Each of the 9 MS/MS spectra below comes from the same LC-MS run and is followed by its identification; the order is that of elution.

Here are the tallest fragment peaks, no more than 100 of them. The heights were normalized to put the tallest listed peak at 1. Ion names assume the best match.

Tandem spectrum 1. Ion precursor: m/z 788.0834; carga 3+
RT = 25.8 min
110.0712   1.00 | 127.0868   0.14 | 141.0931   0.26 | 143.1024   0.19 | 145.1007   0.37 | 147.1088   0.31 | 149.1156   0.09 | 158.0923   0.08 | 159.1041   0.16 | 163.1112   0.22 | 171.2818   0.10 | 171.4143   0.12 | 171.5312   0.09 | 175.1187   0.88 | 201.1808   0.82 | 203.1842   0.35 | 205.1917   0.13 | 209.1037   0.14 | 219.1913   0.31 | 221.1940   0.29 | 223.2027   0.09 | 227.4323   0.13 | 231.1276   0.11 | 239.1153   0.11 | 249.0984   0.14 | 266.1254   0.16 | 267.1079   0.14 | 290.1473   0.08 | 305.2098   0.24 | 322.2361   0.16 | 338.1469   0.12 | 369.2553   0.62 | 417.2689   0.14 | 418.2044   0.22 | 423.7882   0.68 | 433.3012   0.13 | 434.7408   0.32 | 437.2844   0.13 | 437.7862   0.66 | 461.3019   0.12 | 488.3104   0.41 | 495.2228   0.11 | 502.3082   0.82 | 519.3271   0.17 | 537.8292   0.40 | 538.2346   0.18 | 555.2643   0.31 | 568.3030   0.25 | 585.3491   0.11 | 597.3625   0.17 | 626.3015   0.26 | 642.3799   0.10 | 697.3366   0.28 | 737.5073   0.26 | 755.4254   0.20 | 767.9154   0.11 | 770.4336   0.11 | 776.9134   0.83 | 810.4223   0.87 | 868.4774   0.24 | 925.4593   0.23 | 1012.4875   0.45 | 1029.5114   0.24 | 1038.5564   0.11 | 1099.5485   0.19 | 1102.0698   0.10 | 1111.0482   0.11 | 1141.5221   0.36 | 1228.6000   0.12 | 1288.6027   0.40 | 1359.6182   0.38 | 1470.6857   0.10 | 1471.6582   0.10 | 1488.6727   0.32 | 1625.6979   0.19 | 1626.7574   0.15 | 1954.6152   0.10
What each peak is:
110.07  immonium H
158.09  y1-NH3
175.12  y1
209.10  internal AH
239.12  internal HE-CO
249.10  internal HE-H2O
266.13  internal HQ
267.11  internal HE
290.15  y2
305.21  whole tag
338.15  internal HEA
369.26  b1²⁺
418.20  y3
437.79  b2²⁺
502.31  b3²⁺
537.83  b4²⁺
538.23  y4-NH3
555.26  y4
626.30  y5
697.34  y6
737.51  b1
767.92  b8-H2O²⁺
776.91  b8²⁺
810.42  y7
925.46  y8
1012.49  y9
1141.52  y10
1288.60  y11
1359.62  y12
1470.69  y13-H2O
1471.66  y13-NH3
1488.67  y13
1625.70  y14
Proposed peptide: [+304.2054]-K[+304.2054]HEAFESDLAAHQDR
Estimated probability: 0.99
Precursor error: -0.1 ppm
Residues the ladder does not order: none

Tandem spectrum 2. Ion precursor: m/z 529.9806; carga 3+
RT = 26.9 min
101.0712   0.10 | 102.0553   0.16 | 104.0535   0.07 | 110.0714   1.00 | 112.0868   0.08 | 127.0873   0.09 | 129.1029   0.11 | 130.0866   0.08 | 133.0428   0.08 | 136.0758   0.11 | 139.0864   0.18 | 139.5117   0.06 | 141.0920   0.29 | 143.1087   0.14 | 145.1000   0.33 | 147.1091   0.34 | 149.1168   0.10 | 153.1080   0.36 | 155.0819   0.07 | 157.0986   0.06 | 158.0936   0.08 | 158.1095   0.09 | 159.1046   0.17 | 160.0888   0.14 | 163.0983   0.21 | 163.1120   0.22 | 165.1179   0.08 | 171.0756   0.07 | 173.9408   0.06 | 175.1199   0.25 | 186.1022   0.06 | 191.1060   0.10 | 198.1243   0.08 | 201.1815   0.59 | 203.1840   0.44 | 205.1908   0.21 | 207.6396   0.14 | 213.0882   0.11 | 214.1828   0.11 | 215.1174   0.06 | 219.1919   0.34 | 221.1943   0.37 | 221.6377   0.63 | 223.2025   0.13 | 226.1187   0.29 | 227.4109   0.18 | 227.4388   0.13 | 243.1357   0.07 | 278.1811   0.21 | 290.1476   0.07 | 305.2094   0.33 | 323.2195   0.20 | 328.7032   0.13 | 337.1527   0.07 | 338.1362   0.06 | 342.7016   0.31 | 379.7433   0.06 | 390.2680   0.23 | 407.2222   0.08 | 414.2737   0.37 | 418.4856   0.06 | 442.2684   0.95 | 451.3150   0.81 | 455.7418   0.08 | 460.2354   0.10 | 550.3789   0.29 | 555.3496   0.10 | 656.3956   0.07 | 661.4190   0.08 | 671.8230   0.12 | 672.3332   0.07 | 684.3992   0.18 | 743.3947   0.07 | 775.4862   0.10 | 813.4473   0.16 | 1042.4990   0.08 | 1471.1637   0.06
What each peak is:
101.07  immonium Q
102.06  immonium E
110.07  immonium H
221.64  b1²⁺
278.18  b2²⁺
305.21  whole tag
342.70  b3²⁺
379.74  y4-NH3²⁺
407.22  b4²⁺
414.27  a1
442.27  b1
451.32  y1
455.74  b5²⁺
550.38  y2
555.35  b2
656.40  a3
661.42  y3-NH3
684.40  b3
775.49  y4
813.45  b4
Proposed peptide: [+304.2054]-HIEEPQVK[+304.2054]
Estimated probability: 0.99
Precursor error: -2.6 ppm
Residues the ladder does not order: none

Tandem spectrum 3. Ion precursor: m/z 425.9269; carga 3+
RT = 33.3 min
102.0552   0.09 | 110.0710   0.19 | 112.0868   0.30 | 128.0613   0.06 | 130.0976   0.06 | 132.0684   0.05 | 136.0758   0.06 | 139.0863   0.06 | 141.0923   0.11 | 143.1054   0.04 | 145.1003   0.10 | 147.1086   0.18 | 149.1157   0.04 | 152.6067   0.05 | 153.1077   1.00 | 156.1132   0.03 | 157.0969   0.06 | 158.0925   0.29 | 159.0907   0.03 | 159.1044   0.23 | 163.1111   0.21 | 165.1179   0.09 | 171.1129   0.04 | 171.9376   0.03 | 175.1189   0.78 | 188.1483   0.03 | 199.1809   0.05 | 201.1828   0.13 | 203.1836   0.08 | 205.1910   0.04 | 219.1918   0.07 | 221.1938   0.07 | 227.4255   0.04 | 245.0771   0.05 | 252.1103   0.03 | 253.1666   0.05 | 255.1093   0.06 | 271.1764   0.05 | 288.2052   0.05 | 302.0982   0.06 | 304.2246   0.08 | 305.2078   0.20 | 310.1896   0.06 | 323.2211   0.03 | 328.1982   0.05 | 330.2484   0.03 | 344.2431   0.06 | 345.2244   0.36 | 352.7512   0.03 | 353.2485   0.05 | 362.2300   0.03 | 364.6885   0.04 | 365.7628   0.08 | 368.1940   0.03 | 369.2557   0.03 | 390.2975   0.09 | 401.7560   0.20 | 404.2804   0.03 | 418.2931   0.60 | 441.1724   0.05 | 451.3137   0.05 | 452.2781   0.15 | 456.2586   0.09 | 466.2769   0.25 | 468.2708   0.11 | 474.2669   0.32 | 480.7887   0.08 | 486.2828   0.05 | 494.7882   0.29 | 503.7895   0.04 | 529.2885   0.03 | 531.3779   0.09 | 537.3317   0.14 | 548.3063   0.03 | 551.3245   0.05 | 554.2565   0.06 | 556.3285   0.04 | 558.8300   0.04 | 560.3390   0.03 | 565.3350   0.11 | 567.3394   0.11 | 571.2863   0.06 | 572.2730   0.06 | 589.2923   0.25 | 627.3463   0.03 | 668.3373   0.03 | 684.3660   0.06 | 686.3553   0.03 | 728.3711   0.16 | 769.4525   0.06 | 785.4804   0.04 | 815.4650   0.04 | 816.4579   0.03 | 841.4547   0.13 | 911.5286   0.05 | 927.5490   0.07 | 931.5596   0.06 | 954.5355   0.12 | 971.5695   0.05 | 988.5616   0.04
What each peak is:
102.06  immonium E
112.09  immonium R-NH3
158.09  y1-NH3
171.11  internal GL
175.12  y1
245.08  internal DE
271.18  y2-NH3
288.21  y2
302.10  internal DEG
328.20  y3-NH3
344.24  b3²⁺
345.22  y3
364.69  y6-NH3²⁺
390.30  a1
401.76  b4²⁺
418.29  b1
456.26  y4-H2O
466.28  b5²⁺
474.27  y4
486.28  b6-NH3²⁺
494.79  b6²⁺
531.38  b2
551.32  b7²⁺
571.29  y5-H2O
572.27  y5-NH3
589.29  y5
728.37  y6-NH3
785.48  b4-NH3
841.45  y7-NH3
931.56  b5
988.56  b6
Proposed peptide: [+304.2054]-LLRDEGLR
Estimated probability: 0.99
Precursor error: -1.9 ppm
Residues the ladder does not order: none

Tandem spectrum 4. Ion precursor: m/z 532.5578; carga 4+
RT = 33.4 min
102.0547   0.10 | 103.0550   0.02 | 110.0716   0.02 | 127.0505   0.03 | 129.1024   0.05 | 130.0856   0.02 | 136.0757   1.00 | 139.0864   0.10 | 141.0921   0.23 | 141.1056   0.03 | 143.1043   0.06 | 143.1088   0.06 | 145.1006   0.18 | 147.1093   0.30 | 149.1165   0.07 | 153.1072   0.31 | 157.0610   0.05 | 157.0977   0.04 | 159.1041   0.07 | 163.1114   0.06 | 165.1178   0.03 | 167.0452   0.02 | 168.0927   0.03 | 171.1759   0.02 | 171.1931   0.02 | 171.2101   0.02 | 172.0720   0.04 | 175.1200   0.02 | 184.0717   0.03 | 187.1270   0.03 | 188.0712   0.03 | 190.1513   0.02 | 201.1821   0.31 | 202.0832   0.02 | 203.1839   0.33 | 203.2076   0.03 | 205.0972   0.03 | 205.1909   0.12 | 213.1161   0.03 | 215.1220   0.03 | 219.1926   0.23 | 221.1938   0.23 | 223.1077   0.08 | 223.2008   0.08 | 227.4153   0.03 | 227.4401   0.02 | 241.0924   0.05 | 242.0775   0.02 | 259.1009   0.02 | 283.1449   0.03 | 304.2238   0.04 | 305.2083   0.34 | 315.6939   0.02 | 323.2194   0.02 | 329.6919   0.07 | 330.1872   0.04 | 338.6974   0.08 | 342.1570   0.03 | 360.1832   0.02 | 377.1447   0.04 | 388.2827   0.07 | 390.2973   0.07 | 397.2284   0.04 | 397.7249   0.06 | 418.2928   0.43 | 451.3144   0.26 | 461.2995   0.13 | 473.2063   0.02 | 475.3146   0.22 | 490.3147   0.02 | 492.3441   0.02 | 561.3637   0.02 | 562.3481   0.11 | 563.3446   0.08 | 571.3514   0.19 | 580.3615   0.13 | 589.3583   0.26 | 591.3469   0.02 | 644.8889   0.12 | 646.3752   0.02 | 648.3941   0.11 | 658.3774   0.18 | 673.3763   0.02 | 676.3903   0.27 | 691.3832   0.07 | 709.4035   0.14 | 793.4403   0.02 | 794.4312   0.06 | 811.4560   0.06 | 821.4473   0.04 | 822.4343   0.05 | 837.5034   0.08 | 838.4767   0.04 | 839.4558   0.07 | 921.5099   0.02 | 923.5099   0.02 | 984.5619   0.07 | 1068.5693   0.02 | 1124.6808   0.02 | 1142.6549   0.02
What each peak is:
102.05  immonium E
136.08  immonium Y
172.07  internal GN
184.07  internal NS-H2O
202.08  internal NS
241.09  internal GNS-H2O
259.10  internal GNS
390.30  a1
418.29  b1
451.31  y1
475.31  b2
561.36  a3
562.35  y2-H2O
563.34  y2-NH3
571.35  y4²⁺
580.36  y2
589.36  b3
644.89  y5²⁺
648.39  a4
658.38  b4-H2O
676.39  b4
691.38  y3-H2O
709.40  y3
811.46  a5
821.45  b5-H2O
822.43  b5-NH3
839.46  b5
1124.68  y4-NH3
Proposed peptide: [+304.2054]-IGNSYFK[+304.2054]EEK[+304.2054]
Estimated probability: 0.99
Precursor error: -5.6 ppm
Residues the ladder does not order: none

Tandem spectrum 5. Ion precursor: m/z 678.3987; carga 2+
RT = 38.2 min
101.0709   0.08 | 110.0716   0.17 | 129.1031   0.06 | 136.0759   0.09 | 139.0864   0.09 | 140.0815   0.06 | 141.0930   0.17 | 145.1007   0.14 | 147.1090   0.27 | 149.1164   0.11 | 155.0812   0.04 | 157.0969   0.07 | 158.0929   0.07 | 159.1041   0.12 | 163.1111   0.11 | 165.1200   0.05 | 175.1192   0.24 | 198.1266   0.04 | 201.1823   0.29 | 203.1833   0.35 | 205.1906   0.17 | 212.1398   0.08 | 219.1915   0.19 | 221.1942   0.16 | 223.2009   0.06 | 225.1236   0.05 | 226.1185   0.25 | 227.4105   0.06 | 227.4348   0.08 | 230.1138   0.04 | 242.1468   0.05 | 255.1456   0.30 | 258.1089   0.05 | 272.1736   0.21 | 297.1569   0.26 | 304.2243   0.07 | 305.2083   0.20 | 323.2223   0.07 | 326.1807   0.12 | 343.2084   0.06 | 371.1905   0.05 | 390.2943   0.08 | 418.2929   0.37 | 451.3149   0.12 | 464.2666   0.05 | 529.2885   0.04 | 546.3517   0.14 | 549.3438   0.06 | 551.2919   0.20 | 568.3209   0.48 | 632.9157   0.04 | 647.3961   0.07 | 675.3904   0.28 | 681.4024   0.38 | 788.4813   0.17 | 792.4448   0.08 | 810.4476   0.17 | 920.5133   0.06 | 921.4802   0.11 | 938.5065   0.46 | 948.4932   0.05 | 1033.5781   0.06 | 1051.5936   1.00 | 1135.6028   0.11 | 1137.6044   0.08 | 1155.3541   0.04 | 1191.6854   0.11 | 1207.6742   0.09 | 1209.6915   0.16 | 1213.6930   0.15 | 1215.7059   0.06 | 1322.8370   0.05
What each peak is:
101.07  immonium Q
158.09  y1-NH3
175.12  y1
255.15  y2-NH3
272.17  y2
297.16  internal PQA
326.18  y3-NH3
343.21  y3
371.19  internal QEL
418.29  b1
546.35  b2
551.29  y5-NH3
568.32  y5
647.40  a3
675.39  b3
681.40  y6
788.48  b4
792.44  y7-H2O
810.45  y7
921.48  y8-NH3
938.51  y8
Proposed peptide: [+304.2054]-LQELPQAPR
Estimated probability: 0.99
Precursor error: -3.5 ppm
Taxon: Capra hircus
Residues the ladder does not order: P5-Q6

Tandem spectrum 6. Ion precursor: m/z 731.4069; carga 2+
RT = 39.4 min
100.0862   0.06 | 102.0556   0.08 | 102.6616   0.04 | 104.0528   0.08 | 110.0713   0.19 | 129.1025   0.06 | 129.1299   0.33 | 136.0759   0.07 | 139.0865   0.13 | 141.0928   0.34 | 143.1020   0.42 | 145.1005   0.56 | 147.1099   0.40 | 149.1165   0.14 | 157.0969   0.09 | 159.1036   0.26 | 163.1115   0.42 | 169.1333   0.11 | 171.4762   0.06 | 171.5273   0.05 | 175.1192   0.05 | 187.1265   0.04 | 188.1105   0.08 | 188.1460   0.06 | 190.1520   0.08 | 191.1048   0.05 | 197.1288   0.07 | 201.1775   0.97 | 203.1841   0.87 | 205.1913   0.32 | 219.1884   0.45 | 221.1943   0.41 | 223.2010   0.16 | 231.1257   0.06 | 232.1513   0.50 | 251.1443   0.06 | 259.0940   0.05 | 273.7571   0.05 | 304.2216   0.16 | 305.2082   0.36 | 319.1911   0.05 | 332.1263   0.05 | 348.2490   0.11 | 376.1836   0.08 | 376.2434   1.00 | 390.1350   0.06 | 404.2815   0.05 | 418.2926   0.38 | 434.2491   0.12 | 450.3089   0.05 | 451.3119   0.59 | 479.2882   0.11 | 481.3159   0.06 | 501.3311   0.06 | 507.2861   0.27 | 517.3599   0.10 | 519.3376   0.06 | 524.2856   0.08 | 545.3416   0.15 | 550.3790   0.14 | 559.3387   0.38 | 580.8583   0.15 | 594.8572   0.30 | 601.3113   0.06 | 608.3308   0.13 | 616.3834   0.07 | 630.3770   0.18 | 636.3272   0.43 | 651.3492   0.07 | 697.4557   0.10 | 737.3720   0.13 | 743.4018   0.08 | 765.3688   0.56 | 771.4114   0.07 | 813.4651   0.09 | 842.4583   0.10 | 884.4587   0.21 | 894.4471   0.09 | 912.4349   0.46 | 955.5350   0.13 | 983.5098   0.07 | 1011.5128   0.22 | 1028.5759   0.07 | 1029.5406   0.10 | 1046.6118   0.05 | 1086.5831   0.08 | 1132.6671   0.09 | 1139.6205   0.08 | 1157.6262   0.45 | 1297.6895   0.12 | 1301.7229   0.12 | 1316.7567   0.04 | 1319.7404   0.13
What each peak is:
102.06  immonium E
104.05  immonium M
305.21  whole tag
348.25  a1
376.18  internal EFV
376.24  b1
451.31  y1
479.29  a2
507.29  b2
550.38  y2
608.33  a3
636.33  b3
697.46  y3
737.37  a4
765.37  b4
894.45  b5-H2O
912.43  b5
955.54  y5
983.51  a6
1011.51  b6
1086.58  y6
Proposed peptide: [+304.2054]-AMEEFVK[+304.2054]
Estimated probability: 0.90
Precursor error: -11.4 ppm
Taxon: Capra hircus
Residues the ladder does not order: none

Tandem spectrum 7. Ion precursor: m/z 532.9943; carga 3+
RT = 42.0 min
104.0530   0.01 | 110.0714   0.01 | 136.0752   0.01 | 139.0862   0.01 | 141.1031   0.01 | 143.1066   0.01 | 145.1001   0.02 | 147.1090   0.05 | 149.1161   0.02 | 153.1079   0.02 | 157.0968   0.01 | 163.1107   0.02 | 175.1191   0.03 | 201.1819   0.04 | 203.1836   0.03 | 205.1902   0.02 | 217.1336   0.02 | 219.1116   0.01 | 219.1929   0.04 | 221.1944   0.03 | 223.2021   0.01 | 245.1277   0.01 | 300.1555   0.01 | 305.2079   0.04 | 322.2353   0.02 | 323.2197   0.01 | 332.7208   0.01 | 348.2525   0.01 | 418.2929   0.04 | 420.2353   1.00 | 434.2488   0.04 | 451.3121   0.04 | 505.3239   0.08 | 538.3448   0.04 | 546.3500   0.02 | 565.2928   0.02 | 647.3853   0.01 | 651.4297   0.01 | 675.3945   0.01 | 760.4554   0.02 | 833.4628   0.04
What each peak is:
305.21  whole tag
418.29  b1
451.31  y1
538.34  y2
546.35  b2
651.43  y3
675.39  b3
833.46  b5
Proposed peptide: [+304.2054]-LQETGLLSK[+304.2054]
Estimated probability: 0.90
Precursor error: -6.1 ppm
Residues the ladder does not order: T4-G5

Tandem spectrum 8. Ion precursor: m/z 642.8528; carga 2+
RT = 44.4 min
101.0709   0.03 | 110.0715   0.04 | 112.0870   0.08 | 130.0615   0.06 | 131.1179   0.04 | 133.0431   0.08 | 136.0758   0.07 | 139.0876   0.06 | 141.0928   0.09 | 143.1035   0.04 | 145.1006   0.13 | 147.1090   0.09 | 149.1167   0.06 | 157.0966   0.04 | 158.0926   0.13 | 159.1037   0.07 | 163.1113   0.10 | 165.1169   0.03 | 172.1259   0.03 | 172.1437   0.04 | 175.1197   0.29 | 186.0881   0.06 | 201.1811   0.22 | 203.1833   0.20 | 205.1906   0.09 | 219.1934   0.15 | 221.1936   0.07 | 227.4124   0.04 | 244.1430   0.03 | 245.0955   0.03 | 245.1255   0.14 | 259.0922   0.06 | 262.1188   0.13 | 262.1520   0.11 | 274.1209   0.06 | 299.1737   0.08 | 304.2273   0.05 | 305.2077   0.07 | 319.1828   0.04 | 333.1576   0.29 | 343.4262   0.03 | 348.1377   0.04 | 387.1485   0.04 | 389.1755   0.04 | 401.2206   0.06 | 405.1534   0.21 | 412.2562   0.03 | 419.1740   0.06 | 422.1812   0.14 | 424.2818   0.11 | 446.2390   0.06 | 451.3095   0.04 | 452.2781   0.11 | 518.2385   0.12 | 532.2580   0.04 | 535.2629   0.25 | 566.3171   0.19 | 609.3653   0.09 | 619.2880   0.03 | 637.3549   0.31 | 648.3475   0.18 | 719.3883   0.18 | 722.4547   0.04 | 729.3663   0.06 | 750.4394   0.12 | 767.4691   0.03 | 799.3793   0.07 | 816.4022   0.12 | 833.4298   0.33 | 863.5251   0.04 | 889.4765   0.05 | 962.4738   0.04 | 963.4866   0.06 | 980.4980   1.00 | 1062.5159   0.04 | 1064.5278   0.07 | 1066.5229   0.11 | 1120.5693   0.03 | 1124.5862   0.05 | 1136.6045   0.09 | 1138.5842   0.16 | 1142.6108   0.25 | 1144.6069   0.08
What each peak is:
112.09  immonium R-NH3
133.04  immonium C(cam)
158.09  y1-NH3
175.12  y1
244.14  y2-H2O
245.13  y2-NH3
262.15  y2
405.15  y3-NH3
412.26  internal NAIL
422.18  y3
424.28  a1
452.28  b1
518.24  y4-NH3
535.26  y4
566.32  b2
609.37  a3
637.35  b3
648.35  y5
719.39  y6
750.44  b4
816.40  y7-NH3
833.43  y7
863.53  b5
Proposed peptide: [+304.2054]-FNAILC[+57.0215]SR
Estimated probability: 0.99
Precursor error: -4.1 ppm
Residues the ladder does not order: none

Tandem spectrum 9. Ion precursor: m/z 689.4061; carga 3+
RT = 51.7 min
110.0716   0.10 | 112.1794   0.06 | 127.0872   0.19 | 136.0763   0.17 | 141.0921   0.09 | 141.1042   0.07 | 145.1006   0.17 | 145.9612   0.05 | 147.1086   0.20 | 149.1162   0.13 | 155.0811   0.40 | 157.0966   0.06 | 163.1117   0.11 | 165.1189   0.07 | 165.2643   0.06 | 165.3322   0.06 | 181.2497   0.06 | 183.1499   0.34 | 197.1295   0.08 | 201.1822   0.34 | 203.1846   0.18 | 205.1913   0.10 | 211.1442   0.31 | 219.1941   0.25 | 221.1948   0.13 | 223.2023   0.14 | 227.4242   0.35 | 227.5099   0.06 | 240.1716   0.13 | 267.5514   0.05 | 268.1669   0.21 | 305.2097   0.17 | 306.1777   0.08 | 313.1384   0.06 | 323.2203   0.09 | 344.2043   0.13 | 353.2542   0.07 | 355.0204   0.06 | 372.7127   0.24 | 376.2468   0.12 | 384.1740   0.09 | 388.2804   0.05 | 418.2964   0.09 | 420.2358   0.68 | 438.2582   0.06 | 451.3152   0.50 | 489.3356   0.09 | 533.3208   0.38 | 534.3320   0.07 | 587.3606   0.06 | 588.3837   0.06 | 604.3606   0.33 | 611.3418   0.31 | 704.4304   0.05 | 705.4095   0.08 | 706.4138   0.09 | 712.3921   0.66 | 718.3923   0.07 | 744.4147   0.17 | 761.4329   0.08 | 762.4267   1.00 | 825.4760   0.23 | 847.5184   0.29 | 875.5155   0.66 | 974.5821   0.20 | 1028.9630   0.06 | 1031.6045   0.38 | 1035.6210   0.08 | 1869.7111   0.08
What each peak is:
127.09  internal GP-CO
155.08  internal GP
157.10  internal VG
183.15  internal PL-CO
211.14  internal PL
268.17  internal GPL
305.21  whole tag
306.18  y2²⁺
420.24  b1
451.32  y1
533.32  b2
587.36  y8-H2O²⁺
604.36  b3
611.34  y2
705.41  b4
712.39  y3
744.41  b5-H2O
762.43  b5
825.48  y4
847.52  a6
875.52  b6
974.58  b7
1031.60  b8
1035.62  y6
Proposed peptide: [+304.2054]-DIATGLVGPLITC[+57.0215]K[+304.2054]
Estimated probability: 0.99
Precursor error: -4.9 ppm
Taxon: Capra hircus
Residues the ladder does not order: P9-L10

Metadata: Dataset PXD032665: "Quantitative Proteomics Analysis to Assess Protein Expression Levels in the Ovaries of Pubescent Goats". The sample was taken from Capra hircus. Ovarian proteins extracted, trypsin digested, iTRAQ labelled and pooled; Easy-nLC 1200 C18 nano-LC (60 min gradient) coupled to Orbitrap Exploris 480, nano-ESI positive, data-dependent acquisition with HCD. Recorded for this sample: strain: Anhui white goat; material: ovary; itraq mix: prepubertal and pubertal ovaries. Proteins were digested with trypsin.